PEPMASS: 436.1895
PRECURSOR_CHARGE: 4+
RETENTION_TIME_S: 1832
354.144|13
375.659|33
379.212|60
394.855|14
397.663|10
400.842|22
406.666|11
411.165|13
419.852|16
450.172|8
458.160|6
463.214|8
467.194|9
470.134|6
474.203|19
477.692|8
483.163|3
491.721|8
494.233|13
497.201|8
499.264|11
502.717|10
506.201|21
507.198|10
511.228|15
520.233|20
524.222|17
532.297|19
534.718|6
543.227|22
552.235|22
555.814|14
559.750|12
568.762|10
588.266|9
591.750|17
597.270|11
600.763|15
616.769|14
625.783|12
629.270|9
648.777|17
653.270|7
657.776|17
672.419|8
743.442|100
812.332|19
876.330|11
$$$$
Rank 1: GGQGGAGGPGGLGGPM(ox)DFGR, carrying an aluminium ion in place of three protons (+23.958 Da) at an undetermined site
Estimated probability: 35%
Other contenders: anything else (confidence 65%)
Neutral mass: 1740.729 Da
Matched peaks: y3 at 379.212, y11-H2O^2+ at 543.227, y11^2+ at 552.235, y11-CH4SO^2+ at 520.233, y8-CH4SO at 812.332, y14^2+ at 657.776, b8-H2O at 524.222, y14-H2O^2+ at 648.777, y12-H2O^2+ at 591.750, y12^2+ at 600.763, b6-NH3 at 411.165, y14-CH4SO^2+ at 625.783, y13-CH4SO^2+ at 597.270, y8 at 876.330, y12-CH4SO^2+ at 568.762, y13^2+ at 629.270

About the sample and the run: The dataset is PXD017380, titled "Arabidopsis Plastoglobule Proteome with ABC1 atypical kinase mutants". Sample: Arabidopsis thaliana. Recorded for this sample: strain: Col-0; time: 2.5 weeks growth; medium: soil, 16 hour photoperiod. Digestion protease: trypsin. These spectra were measured on Q Exactive.